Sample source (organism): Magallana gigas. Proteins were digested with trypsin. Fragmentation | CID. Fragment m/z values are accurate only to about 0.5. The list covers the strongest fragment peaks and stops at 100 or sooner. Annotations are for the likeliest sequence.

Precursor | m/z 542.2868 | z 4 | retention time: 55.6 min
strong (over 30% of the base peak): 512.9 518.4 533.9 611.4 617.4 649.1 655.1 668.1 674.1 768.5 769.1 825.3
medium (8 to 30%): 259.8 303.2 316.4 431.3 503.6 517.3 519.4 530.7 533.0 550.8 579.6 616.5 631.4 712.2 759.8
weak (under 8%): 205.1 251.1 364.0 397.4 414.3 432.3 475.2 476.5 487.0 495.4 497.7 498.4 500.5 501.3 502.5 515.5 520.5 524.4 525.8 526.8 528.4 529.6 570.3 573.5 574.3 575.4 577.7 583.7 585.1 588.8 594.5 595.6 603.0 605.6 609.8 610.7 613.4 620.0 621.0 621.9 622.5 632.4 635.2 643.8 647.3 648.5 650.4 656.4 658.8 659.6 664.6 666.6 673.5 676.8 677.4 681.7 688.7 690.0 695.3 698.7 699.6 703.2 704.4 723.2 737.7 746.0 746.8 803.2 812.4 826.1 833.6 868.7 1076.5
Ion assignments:
  518.4 y4
  768.5 b13++
  655.1 y16+++
  617.4 y15+++
  674.1 y17+++
  825.3 b14++
  512.9 b13+++
  712.2 b12++
  431.3 y3
  519.4 y4 isotope
  631.4 y5
  579.6 b15+++
  303.2 y2
  259.8 y4++
  759.8 b13-H2O++ or b13-NH3++
  316.4 y5++
  632.4 y5 isotope
  704.4 b6
  205.1 b2
  1076.5 b9
  575.4 b5
  432.3 y3 isotope
  833.6 b7
Assignment: FGITREEQDKFALLSQQR
Match confidence: 99%
Mods: none | Chemical formula: C95H152N28O30 | Mass error: -2.2 ppm | Bonds covered: 12 of 17 | Neutral mass: 2165.118 Da | Order taken from the database: T4-R5, Q8-D9, K10-A12, Q17-R18